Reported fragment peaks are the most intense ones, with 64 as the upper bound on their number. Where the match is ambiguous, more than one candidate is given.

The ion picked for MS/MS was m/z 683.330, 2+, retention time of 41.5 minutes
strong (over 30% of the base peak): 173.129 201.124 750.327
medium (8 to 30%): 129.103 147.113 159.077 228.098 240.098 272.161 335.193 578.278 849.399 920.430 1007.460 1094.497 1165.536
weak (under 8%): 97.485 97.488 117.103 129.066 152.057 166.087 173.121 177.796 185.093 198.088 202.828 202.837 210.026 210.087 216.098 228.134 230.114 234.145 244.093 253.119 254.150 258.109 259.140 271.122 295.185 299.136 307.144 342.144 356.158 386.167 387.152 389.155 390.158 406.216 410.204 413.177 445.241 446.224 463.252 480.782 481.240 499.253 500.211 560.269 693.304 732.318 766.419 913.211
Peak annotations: y(1)-H2O = 129.103, y(1) = 147.113, int. AS = 159.077, a(2) = 173.129, b(2) = 201.124, int. DQ-CO = 216.098, int. AVG = 228.134, int. QT = 230.114, y(2) = 234.145, int. DQ = 244.093, b(3)-H2O = 254.150, b(3) = 272.161, y(3) = 335.193, int. VGDD = 387.152, y(4)-H2O = 445.241, b(5) = 446.224, y(4) = 463.252, b(6)-H2O = 499.253, y(5)-H2O = 560.269, y(5) = 578.278, y(6) = 693.304, y(7)-H2O = 732.318, y(7) = 750.327, y(8) = 849.399, y(9) = 920.430, y(10) = 1007.460, y(11) = 1094.497, y(12) = 1165.536
Best hit: SIASSAVGDDQTSK
Reliability: near certain
Calculated mass: 1364.6420 Da | Bonds covered: 12 of 13 | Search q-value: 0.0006 | Neutral mass: 1364.645 Da | Specificity: one end was not made by the enzyme

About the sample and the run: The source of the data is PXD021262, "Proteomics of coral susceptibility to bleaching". The study asks how coral proteomes relate to susceptibility to thermal bleaching. Colonies of Montipora capitata were split in half; one half was heated to 30°C to induce bleaching while the other stayed at ambient 25°C, and samples were taken before bleaching and at time points through recovery. The sample: organism: Montipora capitata; material: coral tissue and skeletal matrix. Peptides were generated by digestion with trypsin. Instrument and fragmentation method: Q Exactive, HCD.